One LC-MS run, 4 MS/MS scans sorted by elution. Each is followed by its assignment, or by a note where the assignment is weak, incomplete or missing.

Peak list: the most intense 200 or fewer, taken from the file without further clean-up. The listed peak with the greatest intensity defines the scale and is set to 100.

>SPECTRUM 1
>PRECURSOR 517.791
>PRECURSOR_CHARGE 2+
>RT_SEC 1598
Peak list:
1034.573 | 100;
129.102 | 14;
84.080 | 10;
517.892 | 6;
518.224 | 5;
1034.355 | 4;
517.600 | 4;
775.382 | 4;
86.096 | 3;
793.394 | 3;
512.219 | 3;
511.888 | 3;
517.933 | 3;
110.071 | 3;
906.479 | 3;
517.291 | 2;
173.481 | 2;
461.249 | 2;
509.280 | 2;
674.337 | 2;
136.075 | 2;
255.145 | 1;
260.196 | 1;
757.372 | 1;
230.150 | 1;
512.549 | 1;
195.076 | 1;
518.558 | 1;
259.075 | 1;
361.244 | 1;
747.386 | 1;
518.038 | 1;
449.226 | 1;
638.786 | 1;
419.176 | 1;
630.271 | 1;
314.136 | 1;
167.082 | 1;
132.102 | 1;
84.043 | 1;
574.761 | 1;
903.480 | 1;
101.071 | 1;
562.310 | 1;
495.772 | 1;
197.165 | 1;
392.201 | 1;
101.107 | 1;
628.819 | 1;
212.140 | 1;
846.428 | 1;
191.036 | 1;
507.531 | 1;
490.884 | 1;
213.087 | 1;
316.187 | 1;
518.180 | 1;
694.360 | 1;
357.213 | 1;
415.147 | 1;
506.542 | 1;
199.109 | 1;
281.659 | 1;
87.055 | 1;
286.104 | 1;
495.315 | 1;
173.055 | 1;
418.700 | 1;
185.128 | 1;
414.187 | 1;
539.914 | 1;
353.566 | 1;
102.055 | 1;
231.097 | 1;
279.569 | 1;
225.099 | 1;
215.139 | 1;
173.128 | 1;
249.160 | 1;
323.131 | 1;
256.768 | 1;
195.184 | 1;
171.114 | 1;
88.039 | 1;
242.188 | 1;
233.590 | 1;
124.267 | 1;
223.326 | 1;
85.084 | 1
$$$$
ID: KLDSTETKI
Est. probability: 90%
Other contenders: none close
Cleavages seen: 6 of 8
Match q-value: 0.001
Protein: PWWP domain-containing DNA repair factor 3B (PWWP3B, Q5H9M0)
Residues: 49-57
Neutral mass: 1033.567 Da
Peaks accounted for:
84.043 → imm. E-H2O
84.080 → imm. K-NH3
85.084 → imm. K-NH3+i
86.096 → imm. L/I
88.039 → imm. D
101.107 → a1
102.055 → imm. E
132.102 → y1
242.188 → b2
260.196 → y2
357.213 → b3
361.244 → y3
509.280 → p-NH3^2
674.337 → b6
747.386 → a7
757.372 → b7-H2O
775.382 → b7
793.394 → y7
903.480 → b8
906.479 → y8
1034.573 → p

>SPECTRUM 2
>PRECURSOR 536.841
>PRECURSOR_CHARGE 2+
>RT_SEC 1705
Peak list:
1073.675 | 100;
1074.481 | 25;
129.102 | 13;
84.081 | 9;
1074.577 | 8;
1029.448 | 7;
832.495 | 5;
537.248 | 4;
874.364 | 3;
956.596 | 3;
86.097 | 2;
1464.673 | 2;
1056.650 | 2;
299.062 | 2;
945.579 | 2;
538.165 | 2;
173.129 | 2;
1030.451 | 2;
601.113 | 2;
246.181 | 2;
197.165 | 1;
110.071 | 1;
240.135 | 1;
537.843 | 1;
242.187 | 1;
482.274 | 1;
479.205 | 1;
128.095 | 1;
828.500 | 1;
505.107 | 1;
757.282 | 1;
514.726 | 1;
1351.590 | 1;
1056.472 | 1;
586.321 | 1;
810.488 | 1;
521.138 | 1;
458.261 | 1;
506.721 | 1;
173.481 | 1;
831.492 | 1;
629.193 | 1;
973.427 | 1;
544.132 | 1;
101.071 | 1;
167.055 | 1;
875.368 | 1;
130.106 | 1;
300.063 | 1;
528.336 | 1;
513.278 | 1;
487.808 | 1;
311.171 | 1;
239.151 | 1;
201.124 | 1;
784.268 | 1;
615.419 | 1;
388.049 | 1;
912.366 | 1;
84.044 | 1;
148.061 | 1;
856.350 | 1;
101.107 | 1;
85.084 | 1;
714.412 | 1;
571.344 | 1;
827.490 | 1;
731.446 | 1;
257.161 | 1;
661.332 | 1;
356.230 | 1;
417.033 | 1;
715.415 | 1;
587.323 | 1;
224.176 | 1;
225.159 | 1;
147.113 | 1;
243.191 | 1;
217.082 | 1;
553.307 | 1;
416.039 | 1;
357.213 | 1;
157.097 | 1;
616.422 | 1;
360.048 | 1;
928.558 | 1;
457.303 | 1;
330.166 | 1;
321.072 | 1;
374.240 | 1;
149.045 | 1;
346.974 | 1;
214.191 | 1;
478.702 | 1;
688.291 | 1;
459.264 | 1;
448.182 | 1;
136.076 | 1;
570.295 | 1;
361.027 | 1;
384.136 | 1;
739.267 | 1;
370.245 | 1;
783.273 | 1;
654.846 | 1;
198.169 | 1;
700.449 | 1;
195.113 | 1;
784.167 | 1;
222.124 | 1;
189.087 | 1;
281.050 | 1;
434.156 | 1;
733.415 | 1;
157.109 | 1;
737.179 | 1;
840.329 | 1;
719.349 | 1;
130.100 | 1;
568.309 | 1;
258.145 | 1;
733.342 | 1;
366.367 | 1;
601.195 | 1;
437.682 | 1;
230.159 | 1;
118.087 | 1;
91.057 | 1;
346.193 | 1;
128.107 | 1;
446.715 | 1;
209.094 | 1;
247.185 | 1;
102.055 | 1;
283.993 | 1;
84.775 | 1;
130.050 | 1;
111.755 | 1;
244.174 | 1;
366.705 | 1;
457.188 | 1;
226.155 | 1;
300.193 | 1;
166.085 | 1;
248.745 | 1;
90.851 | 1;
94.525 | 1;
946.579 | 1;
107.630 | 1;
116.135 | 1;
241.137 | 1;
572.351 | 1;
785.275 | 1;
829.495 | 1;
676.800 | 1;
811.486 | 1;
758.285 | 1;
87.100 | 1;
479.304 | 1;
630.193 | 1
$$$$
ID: KITDLKQKV
Est. probability: 90%
Other contenders: none close
Cleavages seen: 6 of 8
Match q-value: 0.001
Protein: General transcription factor II-I (GTF2I, P78347)
Residues: 729-737
Neutral mass: 1071.667 Da
Peaks accounted for:
84.044 → imm. Q-NH3
84.081 → imm. K-NH3
85.084 → imm. K-NH3+i
86.097 → imm. L/I
87.100 → imm. L/I+i
101.071 → imm. Q
101.107 → a1
118.087 → y1
214.191 → a2
224.176 → b2-H2O
225.159 → b2-NH3
242.187 → b2
243.191 → b2+i
246.181 → y2
247.185 → y2+i
356.230 → y3-H2O
357.213 → y3-NH3
374.240 → y3
458.261 → b4
459.264 → b4+i
528.336 → p-NH3^2
571.344 → b5
572.351 → b5+i
615.419 → y5
616.422 → y5+i
810.488 → b7-NH3
811.486 → b7-NH3+i
827.490 → b7
831.492 → y7

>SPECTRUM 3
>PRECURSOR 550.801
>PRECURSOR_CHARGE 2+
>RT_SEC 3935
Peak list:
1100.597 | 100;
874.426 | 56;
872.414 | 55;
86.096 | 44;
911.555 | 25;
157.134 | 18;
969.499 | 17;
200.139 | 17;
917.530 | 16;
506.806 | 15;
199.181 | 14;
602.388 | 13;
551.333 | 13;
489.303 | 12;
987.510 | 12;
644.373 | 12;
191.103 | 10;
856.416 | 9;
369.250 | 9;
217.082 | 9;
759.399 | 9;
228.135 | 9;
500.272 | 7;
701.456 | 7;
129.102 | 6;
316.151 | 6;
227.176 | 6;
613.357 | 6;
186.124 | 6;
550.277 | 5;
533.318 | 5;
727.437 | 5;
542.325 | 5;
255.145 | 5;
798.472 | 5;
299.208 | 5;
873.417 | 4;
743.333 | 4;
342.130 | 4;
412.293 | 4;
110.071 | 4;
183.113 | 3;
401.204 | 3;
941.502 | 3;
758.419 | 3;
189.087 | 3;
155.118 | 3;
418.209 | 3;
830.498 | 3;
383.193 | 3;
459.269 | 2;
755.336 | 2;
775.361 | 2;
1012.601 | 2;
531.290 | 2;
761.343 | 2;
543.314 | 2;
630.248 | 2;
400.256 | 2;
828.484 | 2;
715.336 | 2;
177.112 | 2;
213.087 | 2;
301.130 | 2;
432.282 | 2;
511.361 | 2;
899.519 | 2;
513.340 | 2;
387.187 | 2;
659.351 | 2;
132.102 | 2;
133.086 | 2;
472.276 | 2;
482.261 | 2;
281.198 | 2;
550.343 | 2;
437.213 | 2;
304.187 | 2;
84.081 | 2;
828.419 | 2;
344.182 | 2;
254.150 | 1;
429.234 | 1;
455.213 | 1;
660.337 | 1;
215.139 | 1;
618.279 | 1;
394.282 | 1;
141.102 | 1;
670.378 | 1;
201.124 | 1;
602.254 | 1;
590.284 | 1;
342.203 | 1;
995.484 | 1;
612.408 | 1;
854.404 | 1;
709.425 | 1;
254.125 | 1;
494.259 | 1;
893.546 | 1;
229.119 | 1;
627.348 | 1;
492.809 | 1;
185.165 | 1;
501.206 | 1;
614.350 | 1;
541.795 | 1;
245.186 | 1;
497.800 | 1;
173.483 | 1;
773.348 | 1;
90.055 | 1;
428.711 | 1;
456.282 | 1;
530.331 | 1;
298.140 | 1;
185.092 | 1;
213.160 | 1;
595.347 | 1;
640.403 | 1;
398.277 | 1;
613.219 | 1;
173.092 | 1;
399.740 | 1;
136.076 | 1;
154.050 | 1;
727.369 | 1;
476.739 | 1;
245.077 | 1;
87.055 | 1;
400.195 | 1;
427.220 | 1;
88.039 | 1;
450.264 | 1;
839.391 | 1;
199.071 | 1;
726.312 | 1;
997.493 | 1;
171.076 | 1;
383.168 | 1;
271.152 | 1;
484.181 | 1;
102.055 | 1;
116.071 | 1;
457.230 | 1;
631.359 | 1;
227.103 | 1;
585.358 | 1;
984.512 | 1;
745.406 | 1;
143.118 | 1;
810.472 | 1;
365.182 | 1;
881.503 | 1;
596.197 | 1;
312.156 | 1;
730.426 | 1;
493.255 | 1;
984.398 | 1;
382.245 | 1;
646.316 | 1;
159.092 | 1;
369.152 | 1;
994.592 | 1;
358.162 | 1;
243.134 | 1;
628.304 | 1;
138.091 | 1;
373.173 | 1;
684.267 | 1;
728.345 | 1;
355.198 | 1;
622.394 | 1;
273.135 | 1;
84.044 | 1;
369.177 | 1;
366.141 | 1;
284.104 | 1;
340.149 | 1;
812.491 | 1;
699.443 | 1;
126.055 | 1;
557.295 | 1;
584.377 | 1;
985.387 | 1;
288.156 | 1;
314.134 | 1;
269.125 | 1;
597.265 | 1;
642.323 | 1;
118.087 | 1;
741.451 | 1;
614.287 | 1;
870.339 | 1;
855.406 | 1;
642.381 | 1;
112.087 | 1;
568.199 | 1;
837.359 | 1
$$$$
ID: LLDDNRELL
Est. probability: 95%
Other contenders: none close
Cleavages seen: 8 of 8
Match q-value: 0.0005
Protein: Midasin (MDN1, Q9NU22)
Residues: 1167-1175
Neutral mass: 1099.587 Da
Peaks accounted for:
84.044 → imm. E-H2O
86.096 → imm. L/I
87.055 → imm. N
88.039 → imm. D
102.055 → imm. E
112.087 → imm. R-NH3
132.102 → y1
199.181 → a2
227.176 → b2
245.186 → y2
342.203 → b3
400.195 → int. NRE
428.711 → b7^2
429.234 → a4
457.230 → b4
476.739 → b8-NH3^2
494.259 → y8^2
501.206 → int. DDNR
530.331 → y4
541.795 → p-H2O^2
627.348 → y5-NH3
644.373 → y5
727.369 → b6
759.399 → y6
828.419 → a7
839.391 → b7-NH3
856.416 → b7
874.426 → y7
941.502 → a8
969.499 → b8
987.510 → y8
1100.597 → p
Probable second peptide in the scan: AISEVIGKITA [z=2] - y1 90.055, y2 191.103, y3 304.187, b4 401.204, y4 432.282, y5 489.303, b5 500.272, y6 602.388, b6 613.357, b7 670.378, y7 701.456, b8 798.472, y8 830.498, b9 911.555, y9 917.530, b10 1012.601

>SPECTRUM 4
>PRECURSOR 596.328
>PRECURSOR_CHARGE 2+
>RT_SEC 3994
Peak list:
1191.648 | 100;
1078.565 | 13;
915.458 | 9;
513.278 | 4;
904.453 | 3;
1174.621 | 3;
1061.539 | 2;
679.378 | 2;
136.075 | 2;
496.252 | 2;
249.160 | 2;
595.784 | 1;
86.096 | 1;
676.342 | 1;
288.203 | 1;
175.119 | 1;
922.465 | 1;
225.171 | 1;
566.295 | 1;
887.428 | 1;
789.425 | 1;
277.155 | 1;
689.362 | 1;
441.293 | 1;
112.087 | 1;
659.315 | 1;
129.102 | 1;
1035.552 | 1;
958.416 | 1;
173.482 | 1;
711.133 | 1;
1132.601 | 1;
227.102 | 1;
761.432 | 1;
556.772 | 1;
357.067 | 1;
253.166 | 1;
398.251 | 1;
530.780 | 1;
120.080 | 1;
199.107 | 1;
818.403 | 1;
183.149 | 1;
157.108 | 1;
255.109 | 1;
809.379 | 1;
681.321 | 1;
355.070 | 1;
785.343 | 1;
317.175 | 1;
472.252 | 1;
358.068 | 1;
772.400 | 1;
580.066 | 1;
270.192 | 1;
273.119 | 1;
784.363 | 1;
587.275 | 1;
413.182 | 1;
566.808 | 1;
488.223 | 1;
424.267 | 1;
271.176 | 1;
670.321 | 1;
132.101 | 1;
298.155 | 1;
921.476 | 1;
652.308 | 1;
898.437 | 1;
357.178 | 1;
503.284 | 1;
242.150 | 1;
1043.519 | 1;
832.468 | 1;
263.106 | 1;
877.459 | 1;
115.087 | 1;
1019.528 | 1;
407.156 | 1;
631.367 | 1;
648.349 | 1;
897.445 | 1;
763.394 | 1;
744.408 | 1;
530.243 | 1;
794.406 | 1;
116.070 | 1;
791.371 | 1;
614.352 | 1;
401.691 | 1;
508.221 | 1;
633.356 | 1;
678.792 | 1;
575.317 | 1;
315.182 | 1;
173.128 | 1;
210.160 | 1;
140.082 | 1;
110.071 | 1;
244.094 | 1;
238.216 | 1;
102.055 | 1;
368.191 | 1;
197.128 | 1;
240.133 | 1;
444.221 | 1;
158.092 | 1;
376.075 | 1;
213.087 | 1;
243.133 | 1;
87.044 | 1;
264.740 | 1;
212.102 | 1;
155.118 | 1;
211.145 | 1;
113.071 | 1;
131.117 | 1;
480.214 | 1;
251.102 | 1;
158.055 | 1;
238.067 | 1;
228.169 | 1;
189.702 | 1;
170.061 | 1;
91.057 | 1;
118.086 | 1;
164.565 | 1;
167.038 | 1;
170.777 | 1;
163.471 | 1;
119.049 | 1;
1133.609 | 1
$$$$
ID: not identified
Neutral mass: 1190.641 Da

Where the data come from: Sampled organism(s): Homo sapiens. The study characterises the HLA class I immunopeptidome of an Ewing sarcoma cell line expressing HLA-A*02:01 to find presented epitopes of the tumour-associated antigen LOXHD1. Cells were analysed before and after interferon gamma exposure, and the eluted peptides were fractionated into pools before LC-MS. Experimental condition: run type: fraction series; strain: SK-N-MC expressing HLA-A*02:01; material: cells; health: Ewing sarcoma; treatment: untreated; extract: HLA class I peptides (bb7.2 immunoprecipitation); fraction: 2. The peptides were measured without protease digestion. The instrument used was Orbitrap Fusion.